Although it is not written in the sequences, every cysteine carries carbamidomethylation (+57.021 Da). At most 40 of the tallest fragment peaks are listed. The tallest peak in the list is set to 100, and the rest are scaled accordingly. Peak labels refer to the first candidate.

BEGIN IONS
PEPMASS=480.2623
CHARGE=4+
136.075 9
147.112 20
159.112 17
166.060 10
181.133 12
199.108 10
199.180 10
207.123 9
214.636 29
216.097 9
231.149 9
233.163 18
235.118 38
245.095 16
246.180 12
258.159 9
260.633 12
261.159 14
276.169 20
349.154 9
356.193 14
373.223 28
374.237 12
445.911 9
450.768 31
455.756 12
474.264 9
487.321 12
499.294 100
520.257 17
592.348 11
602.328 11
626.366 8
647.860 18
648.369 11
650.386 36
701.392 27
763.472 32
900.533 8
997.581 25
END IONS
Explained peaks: immonium Y = 136.075 | y1 = 147.112 | int PH-CO = 207.123 | int SQ = 216.097 | int PH = 235.118 | int PM(+15.99) = 245.095 | y2 = 246.180 | b2-H2O = 258.159 | b4++ = 260.633 | b2 = 276.169 | b3-NH3 = 356.193 | b3 = 373.223 | y3 = 374.237 | y7++ = 450.768 | y4 = 487.321 | y8++ = 499.294 | b4 = 520.257 | y10++ = 592.348 | y11-NH3++ = 647.860 | y11-NH3++ isotope = 648.369 | y5 = 650.386 | y6 = 763.472 | y7 = 900.533 | y8 = 997.581
Leading candidate: KFPM(+15.99)SQSVPHIYIQVK
Match probability: 99%
Modifications: oxidation on M4
Precursor error: +1.0 ppm
Intensity explained: 71%
Cleavages seen: 12 of 15
Precursor neutral mass: 1917.020 Da
Order not fixed by the main ion series: K1-F2, S5-Q6, S7-V8

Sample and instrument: Sample: Homo sapiens. Mass spectrometer used: Q Exactive.